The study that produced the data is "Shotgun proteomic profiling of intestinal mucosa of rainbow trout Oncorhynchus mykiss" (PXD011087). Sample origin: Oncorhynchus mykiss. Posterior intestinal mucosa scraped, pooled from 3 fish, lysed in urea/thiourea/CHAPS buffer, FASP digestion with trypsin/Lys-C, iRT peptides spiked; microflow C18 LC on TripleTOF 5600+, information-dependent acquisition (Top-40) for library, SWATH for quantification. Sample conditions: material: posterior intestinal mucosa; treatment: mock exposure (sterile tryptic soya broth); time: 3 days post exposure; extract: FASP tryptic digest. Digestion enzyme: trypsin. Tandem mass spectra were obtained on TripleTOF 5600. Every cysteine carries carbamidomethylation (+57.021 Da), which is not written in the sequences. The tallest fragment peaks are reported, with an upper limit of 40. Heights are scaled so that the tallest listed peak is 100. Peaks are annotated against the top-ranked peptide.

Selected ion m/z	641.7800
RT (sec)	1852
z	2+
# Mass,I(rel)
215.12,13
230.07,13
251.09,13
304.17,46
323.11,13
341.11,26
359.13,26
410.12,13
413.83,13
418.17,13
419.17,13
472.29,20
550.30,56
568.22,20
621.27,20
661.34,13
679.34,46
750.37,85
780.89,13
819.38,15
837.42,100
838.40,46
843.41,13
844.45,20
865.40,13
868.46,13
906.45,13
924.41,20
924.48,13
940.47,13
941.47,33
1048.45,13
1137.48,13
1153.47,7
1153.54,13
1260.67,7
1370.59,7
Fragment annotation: 304.17 y2 | 550.30 y4 | 679.34 y5 | 750.37 y6 | 837.42 y7 | 661.34 y5-H2O | 906.45 y8-H2O | 341.11 b3-H2O | 230.07 internal DN
Rank 1: EDNSSAEFVER, 0.99
Calculated mass: 1281.5473 Da
Share of listed intensity explained: 47%
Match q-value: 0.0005
Observed mass: 1281.545 Da
Residues the ladder does not order: E1-S4, F8-V9, E10-R11